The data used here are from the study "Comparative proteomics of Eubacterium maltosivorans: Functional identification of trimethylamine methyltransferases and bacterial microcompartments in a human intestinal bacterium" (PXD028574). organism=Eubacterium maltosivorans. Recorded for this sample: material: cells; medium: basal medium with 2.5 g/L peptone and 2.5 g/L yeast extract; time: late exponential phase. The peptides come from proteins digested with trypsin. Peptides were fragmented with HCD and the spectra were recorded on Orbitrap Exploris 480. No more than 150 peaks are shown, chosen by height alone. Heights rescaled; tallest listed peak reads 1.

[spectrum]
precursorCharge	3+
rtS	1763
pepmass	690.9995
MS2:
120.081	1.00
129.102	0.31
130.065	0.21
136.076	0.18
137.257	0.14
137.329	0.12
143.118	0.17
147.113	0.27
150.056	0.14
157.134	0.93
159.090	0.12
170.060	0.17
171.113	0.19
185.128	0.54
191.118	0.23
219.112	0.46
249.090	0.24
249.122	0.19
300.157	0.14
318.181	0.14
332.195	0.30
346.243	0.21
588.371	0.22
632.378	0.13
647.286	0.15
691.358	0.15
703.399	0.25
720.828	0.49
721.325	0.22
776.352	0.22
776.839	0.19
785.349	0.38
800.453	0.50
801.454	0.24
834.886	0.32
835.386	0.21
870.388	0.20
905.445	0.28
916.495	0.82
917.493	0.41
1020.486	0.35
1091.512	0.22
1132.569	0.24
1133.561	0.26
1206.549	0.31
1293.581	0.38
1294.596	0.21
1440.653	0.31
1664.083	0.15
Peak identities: 147.113 is y1 +K, 346.243 is y3 +AK, 588.371 is y5 +EI, 703.399 is y6 +D, 905.445 is y8 +SD, 1020.486 is y9 +D, 1091.512 is y10 +A, 1206.549 is y11 +D, 1293.581 is y12 +S, 647.286 is y12++, 1440.653 is y13 +F, 720.828 is y13++, 785.349 is y14++ +E, 834.886 is y15++ +V, 870.388 is y16++ +A, 185.128 is b2 +AL, 332.195 is b3 +F, 129.102 is y1-H2O, 776.352 is y14-H2O++, 776.839 is y14-NH3++, 157.134 is a2, 143.118 is internal AV-CO, 171.113 is internal AV, 191.118 is internal FA-CO, 219.112 is internal FA, 300.157 is internal AVE, 318.181 is internal FAV, 120.081 is imm(F), 721.325 is y13++ iso1, 835.386 is y15++ iso1
Match: ALFAVEFSDADSDDEIAKK
Conf.: confident
Modified residues: none; Calculated mass: 2069.9793 Da; Mass error: -1.3 ppm; Explained intensity: 67%; Bond coverage: 14 of 18; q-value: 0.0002; From protein: Acetyl-CoA synthase subunit gamma (CPZ25_018695, A0A4V1GMH0); Residues: 92-110; Protein's organism: Eubacterium maltosivorans; Observed mass: 2069.977 Da; Residues the ladder does not order: A1-L2, S12-D13, E15-I16, A17-K18